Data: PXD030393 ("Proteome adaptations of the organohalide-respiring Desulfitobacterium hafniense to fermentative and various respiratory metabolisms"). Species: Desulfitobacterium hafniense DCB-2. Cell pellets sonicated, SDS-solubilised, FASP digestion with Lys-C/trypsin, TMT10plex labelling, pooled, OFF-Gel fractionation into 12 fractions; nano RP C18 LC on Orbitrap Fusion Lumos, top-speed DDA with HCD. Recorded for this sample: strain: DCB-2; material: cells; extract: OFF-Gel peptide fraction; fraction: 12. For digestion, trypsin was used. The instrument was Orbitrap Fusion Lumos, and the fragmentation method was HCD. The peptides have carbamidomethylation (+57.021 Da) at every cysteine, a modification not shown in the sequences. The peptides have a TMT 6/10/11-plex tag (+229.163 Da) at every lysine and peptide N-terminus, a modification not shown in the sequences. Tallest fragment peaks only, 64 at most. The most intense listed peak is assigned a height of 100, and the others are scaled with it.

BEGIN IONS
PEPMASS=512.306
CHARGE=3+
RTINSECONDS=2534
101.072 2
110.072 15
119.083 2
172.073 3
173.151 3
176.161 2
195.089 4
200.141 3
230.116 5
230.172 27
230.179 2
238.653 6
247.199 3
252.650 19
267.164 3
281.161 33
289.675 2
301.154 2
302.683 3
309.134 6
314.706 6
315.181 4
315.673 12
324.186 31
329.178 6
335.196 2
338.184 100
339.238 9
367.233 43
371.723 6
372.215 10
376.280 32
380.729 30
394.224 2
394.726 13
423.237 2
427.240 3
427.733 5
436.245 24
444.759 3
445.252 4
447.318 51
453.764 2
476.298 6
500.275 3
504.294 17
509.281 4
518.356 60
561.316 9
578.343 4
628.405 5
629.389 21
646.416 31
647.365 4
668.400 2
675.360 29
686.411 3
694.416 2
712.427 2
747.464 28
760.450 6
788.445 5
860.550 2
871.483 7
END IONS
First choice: HHGNITQAAK
Estimated probability: 99%
Runners-up: none close
Mods: only the fixed ones
Molecular formula: C61[13C]8H113N19[15N]2O18
Theoretical neutral mass: 1533.8782 Da
Bond coverage: 9 of 9
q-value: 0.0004
Source protein: Stage 0 sporulation protein A homolog (Dhaf_0198, B8FZI3)
Residues: 432-441
Taxon: Desulfitobacterium hafniense
Measured neutral mass: 1533.896 Da
Assigned peaks: y1 376.28, y2 447.32, y3 518.36, y4 646.42, y5 747.46, y6 860.55, b1 367.23, b2 504.29, b2 2+ 252.65, b3 561.32, b3 2+ 281.16, b4 675.36, b4 2+ 338.18, b5 788.45, b5 2+ 394.73, b6 2+ 445.25, b7 2+ 509.28, y4-H2O 628.41, y4-NH3 629.39, b4-H2O 2+ 329.18, b6-H2O 871.48, b6-H2O 2+ 436.25, b7-H2O 2+ 500.28, a1 339.24, a2 476.30, a4 647.37, a5 760.45, int. GN 172.07, int. HG 195.09, int. TQ 230.12, int. TQA 301.15, int. HGN 309.13, immonium Q 101.07, immonium H 110.07, cleaved tag 230.17